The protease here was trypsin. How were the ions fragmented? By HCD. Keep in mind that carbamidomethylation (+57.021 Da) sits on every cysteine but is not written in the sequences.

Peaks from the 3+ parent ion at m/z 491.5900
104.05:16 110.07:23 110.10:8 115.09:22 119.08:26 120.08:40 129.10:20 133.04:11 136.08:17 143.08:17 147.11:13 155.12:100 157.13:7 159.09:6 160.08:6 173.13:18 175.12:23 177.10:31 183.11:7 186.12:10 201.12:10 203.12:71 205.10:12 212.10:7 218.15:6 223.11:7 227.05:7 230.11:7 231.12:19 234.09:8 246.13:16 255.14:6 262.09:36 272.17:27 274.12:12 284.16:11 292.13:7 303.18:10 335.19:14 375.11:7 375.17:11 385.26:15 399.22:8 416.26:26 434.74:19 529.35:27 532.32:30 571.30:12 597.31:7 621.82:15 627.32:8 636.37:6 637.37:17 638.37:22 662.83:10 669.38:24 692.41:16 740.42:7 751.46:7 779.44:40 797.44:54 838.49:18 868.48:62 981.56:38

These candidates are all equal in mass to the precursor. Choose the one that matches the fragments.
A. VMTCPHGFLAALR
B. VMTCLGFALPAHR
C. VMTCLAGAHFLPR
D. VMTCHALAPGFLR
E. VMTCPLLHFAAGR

C
Matching b and y ions: 5 for A, 7 for B, 15 for C, 5 for D and 6 for E.

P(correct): 99%
Explained peaks: 104.05 = M immonium, 110.07 = H immonium, 120.08 = F immonium, 133.04 = C(cam) immonium, 175.12 = y1+, 203.12 = a2+, 231.12 = b2+, 234.09 = internal TC-CO, 246.13 = internal CL-CO, 255.14 = y2-NH3+, 262.09 = internal TC, 272.17 = y2+, 274.12 = internal CL, 335.19 = y5++, 375.17 = internal TCL, 385.26 = y3+, 399.22 = y7++, 434.74 = y8++, 532.32 = y4+, 571.30 = y10++, 621.82 = y11++, 669.38 = y5+, 740.42 = y6+, 797.44 = y7+, 868.48 = y8+, 981.56 = y9+